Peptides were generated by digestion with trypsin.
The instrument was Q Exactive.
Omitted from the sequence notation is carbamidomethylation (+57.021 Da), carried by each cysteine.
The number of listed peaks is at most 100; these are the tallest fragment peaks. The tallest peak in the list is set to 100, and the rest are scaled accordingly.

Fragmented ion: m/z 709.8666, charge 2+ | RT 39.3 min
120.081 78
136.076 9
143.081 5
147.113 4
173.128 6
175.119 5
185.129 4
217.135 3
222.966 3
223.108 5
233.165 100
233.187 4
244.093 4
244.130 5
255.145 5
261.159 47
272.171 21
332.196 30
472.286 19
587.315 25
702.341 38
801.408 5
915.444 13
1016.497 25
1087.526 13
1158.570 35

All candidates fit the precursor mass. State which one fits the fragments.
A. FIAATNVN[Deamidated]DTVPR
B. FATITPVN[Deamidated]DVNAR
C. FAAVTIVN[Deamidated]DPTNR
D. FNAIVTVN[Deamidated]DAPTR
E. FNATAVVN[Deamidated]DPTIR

Answer A: FIAATNVN[Deamidated]DTVPR. Ion matches (b and y): 12 for A, 1 for B, 1 for C, 1 for D and 1 for E.

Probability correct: 0.99
Matched peaks:
120.081  F immonium
143.081  int AA
175.119  y1
185.129  int IA
233.165  a2
244.130  int AAT
255.145  y2-NH3
261.159  b2
272.171  y2
332.196  b3
472.286  y4
587.315  y5
702.341  y6
801.408  y7
915.444  y8
1016.497  y9
1087.526  y10
1158.570  y11